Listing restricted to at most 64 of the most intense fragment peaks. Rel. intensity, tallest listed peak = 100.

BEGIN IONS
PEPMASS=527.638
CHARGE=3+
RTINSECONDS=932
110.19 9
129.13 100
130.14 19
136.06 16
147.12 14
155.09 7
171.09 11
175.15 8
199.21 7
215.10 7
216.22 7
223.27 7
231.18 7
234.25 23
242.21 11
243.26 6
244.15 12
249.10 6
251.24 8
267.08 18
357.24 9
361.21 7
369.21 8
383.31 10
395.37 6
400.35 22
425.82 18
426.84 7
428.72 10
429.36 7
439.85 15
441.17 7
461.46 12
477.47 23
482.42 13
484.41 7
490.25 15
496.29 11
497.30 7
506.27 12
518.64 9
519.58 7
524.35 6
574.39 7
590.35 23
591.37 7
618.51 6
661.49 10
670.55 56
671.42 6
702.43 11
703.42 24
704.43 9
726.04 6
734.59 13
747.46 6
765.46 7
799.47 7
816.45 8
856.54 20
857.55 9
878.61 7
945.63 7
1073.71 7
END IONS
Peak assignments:
mz,ion
147.12,y1+
234.25,y2+
231.18,y4++
590.35,y5+
703.42,y6+
816.45,y7+
945.63,y8+
1073.71,y9+
670.55,y11++
734.59,y12++
242.21,b2+
765.46,b6+
383.31,b6++
878.61,b7+
439.85,b7++
496.29,b8++
129.13,y1-H2O+
216.22,y2-H2O+
799.47,y7-NH3+
661.49,y11-H2O++
361.21,b3-H2O+
747.46,b6-H2O+
490.25,y12+++ or b4-H2O+
110.19,Imm-H
591.37,y5+ M+1
704.43,y6+ M+1
Top candidate: IKHEKEIIENISK (near certain)
Elemental formula: C70H121N19O22; Theoretical neutral mass: 1579.8934 Da; Intensity explained: 52%; Bonds covered: 10 of 12; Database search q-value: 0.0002; Source protein: Flagellar motor switch protein FliG (fliG, P57176); Position in protein: 208-220; Precursor neutral mass: 1579.892 Da

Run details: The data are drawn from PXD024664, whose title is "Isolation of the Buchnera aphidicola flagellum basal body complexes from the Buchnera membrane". The biological material was derived from Buchnera aphidicola str. APS (Acyrthosiphon pisum). Buchnera cells isolated from pea aphids, lysed (lysozyme, EDTA, Triton, DNase), pH 10, 5000g spins, 30,000g pellet in TET buffer; SDS-PAGE bands excised; C18 nanoLC-MS/MS on Orbitrap Fusion, HCD; SEQUEST/Proteome Discoverer. Recorded for this sample: strain: APS (symbiont of Acyrthosiphon pisum); material: Buchnera cells isolated from pea aphids; host: Acyrthosiphon pisum line LSR1, 4th instar. The proteins had been digested by trypsin. What were the spectra measured on? Orbitrap Fusion. Fragment m/z values are accurate only to about 0.5.